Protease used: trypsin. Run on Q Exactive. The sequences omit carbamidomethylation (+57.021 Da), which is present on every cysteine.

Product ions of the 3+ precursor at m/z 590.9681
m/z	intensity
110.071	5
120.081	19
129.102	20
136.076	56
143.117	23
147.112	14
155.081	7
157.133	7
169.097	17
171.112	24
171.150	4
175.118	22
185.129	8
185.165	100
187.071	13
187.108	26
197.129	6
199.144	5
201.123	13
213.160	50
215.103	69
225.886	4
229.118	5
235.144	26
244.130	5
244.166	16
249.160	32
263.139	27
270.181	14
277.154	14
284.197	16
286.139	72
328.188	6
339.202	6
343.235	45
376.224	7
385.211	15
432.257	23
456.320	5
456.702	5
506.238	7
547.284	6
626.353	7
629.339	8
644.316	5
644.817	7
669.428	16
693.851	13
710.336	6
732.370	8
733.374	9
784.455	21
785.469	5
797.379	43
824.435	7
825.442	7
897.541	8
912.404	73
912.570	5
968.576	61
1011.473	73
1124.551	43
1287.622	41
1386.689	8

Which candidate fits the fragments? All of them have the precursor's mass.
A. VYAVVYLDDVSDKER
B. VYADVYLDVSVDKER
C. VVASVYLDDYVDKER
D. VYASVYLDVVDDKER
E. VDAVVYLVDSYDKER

Answer: E
Matches among the b and y ions: 5 for A, 6 for B, 5 for C, 4 for D and 17 for E.

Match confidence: very strong
Marked peaks:
ion	m/z
internal-LV-CO	185.165
y7	912.404
y8	1011.473
b3	286.139
b2	215.103
Y immonium	136.076
internal-LV	213.160
y6	797.379
y9	1124.551
y10	1287.622
internal-YL-CO	249.160
internal-VY	263.139
a2	187.108
internal-VY-CO	235.144
internal-AV	171.112
y3	432.257
internal-AV-CO	143.117
y1	175.118
b4	385.211
internal-AVV	270.181
internal-YL	277.154
y11²⁺	693.851
internal-DA	187.071
y11	1386.689
y10²⁺ isotope	644.817
internal-VYL	376.224
y8²⁺	506.238
y4	547.284
internal-LVD	328.188
y5	710.336
y7²⁺	456.702
y10²⁺	644.316
internal-VV	199.144
internal-DK	244.130
internal-VV-CO	171.150